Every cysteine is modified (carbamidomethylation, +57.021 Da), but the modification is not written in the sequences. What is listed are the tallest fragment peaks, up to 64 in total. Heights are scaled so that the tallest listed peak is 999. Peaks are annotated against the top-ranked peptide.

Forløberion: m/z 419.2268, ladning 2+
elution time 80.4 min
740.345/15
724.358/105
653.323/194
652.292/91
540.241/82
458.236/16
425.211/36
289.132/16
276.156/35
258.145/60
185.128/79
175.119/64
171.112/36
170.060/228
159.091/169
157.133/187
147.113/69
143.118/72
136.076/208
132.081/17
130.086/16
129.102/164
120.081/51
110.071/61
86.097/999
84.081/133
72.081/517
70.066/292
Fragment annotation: imm(L/I) = 86.10, imm(Y) = 136.08, y5 = 653.32, a2 = 157.13, y6 = 724.36, y4 = 540.24, b2 = 185.13, y1 = 175.12, y3 = 425.21
Best hit: IAIDSYR 98%
Formula: C37H60N10O12 | Calculated mass: 836.4392 Da | Mass error: -0.2 ppm | Explained intensity: 49% | Protein match: ferroxidase (PP_4856, Q88DG9) | Position in protein: 124-130 | Organism: Pseudomonas putida | Precursor neutral mass: 836.439 Da | Order not fixed by the main ion series: S5-Y6

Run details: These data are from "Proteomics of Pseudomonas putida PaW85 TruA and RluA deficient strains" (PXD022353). The specimen is from Pseudomonas putida KT2440. Sample conditions: strain: PaW85 (KT2440 isogenic); material: whole cells; genotype: wild type; medium: M9 glucose + casamino acids; time: mid-log phase. Enzyme used for proteolysis: trypsin. Which instrument? LTQ Orbitrap XL.